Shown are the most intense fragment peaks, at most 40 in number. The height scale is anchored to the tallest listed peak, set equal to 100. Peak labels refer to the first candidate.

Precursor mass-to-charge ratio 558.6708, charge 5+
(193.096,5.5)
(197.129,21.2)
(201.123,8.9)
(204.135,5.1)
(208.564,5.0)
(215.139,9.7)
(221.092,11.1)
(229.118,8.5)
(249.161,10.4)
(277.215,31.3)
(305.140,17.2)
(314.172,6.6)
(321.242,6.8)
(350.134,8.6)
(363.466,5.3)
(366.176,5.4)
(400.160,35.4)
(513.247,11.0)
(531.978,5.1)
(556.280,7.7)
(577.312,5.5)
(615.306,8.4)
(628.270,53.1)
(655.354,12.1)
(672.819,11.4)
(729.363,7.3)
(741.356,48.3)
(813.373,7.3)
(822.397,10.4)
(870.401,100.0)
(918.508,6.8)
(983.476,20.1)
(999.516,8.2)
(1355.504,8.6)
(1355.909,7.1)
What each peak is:
- 204.135: y2
- 556.280: y5
- 655.354: y6
- 999.516: y9
- 615.306: y11^2
- 672.819: y12^2
- 729.363: y13^2
- 822.397: y15^2
- 400.160: b3
- 513.247: b4
- 628.270: b5
- 741.356: b6
- 870.401: b7
- 983.476: b8
- 193.096: YG-CO internal
- 201.123: LD-CO internal
- 221.092: YG internal
- 229.118: LD internal
- 350.134: YGE internal
- 366.176: HLD internal
Shortlist:
* DFHLDLELYGEIDTEESKVNHTGK	99%
Modified residues: none | Formula: C122H185N31O44 | Precursor error: -0.6 ppm | Share of listed intensity explained: 72% | Bond coverage: 14 of 23 | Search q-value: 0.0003 | From protein: CS domain-containing protein (BJF96_g276, A0A2J8CMA8) | Species: Verticillium dahliae | Neutral mass: 2788.318 Da | Residues whose order the peaks leave open: D1-H3, G10-E11, T14-E15, E16-K18, N20-T22, G23-K24

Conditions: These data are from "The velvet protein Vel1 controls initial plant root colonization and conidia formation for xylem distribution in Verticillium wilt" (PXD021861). The material is from Verticillium dahliae JR2. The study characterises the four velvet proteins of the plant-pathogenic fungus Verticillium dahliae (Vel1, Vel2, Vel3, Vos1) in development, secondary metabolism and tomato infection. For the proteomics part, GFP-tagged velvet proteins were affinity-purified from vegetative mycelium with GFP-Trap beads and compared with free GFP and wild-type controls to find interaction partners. The sample: strain: JR2; material: mycelium; medium: potato dextrose medium; time: 72 h growth; extract: GFP-Trap affinity pull-down. Digest: trypsin. What were the spectra measured on? Q Exactive HF. Charge deconvolution was applied to those fragments whose charge was readable.